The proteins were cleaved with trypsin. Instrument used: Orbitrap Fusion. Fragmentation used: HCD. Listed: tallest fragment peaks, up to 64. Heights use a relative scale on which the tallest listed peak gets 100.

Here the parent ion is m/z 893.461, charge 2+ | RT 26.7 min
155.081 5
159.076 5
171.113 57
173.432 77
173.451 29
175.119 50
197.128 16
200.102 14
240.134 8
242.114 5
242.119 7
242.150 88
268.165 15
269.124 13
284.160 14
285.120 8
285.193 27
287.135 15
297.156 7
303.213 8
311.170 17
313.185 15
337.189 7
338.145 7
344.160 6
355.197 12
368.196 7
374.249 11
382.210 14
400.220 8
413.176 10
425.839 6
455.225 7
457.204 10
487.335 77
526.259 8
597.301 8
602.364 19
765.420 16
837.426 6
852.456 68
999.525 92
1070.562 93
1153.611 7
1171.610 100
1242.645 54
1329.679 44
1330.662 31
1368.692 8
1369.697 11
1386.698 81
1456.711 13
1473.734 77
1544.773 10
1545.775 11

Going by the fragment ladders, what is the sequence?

Given a precursor m/z of 893.461 and a charge of 2+, the neutral mass equals 1784.907 Da.

Here is the y series, read from the C-terminus and starting from water plus a proton (19.018):
y1 175.119: +156.101 = R
y2 303.213: +128.094 = K
y3 374.249: +71.036 = A
y4 487.335: +113.086 = L/I
y5 602.364: +115.029 = D
y6 765.420: +163.056 = Y
y7 852.456: +87.036 = S
y8 999.525: +147.069 = F
y9 1070.562: +71.037 = A
y10 1171.610: +101.048 = T
y11 1242.645: +71.035 = A
y12 1329.679: +87.034 = S
y13 1386.698: +57.019 = G
y14 1473.734: +87.036 = S
y15 1544.773: +71.039 = A
Intact peptide (MH+) less the final y ion: 241.14 = a gap that may be L/I + Q (this step gives no order)

b ions in order from the N-terminus, measured from a proton (1.007):
b2 171.113: +170.106 = a gap that may be A + V, or G + L/I (this step gives no order)
b3 242.150: +71.037 = A
b4 313.185: +71.035 = A
b5 400.220: +87.035 = S

From these steps alone: <gap 170.106>AASGSATAFSYDLAKR. L is written for L/I.

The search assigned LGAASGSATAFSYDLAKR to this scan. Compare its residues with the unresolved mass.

LG weighs 170.106, for the gap of 170.106.
Peptide mass: 1784.906 Da (calculated).

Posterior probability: 0.99
Fragment ions:
159.076	int(AS)
171.113	b2
175.119	y1
200.102	int(GAA)
242.150	b3
285.193	a4
287.135	int(GAAS)
303.213	y2
313.185	b4
374.249	y3
382.210	b5-18
400.220	b5
487.335	y4
526.259	b7-18
597.301	b8-18
602.364	y5
765.420	y6
852.456	y7
999.525	y8
1070.562	y9
1153.611	y10-18
1171.610	y10
1242.645	y11
1329.679	y12
1368.692	y13-18
1369.697	y13-18 iso1
1386.698	y13
1456.711	y14-17
1473.734	y14
1544.773	y15
1545.775	y15 iso1